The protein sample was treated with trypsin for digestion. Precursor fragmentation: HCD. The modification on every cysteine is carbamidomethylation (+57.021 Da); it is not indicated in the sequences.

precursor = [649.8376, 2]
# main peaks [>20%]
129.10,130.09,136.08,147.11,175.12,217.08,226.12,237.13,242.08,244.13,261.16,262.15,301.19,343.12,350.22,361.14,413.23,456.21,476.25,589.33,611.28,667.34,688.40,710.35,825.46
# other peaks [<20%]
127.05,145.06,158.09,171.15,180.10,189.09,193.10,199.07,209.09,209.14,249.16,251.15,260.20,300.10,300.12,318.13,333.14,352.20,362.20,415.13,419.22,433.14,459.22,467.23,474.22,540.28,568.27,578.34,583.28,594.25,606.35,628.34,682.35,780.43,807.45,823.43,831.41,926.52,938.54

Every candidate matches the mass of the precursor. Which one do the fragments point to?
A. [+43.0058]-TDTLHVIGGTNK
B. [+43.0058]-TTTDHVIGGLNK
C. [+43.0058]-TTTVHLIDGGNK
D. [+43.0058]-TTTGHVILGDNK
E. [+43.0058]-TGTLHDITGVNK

[+43.0058]-TDTLHVIGGTNK, option A. Matched b and y ions by option: 16 for A, 4 for B, 4 for C, 3 for D and 3 for E.

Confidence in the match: 99%
Peak identities:
  129.10 y1-H2O+
  130.09 y1-NH3+
  145.06 b1+
  147.11 y1+
  189.09 DT-CO internal
  199.07 DT-H2O internal
  209.14 HV-CO internal
  217.08 DT internal
  237.13 HV internal
  242.08 b2-H2O+
  244.13 y2-NH3+
  251.15 LH internal
  261.16 y2+
  333.14 a3+
  343.12 b3-H2O+
  350.22 LHV internal
  352.20 TLH internal
  361.14 b3+
  362.20 y3+
  413.23 y8++
  419.22 y4+
  456.21 b4-H2O+
  459.22 y5-NH3+
  467.23 DTLH internal
  474.22 b4+
  476.25 y5+
  568.27 b11-NH3++
  583.28 a5+
  589.33 y6+
  611.28 b5+
  682.35 a6+
  688.40 y7+
  710.35 b6+
  807.45 y8-H2O+
  823.43 b7+
  825.46 y8+
  938.54 y9+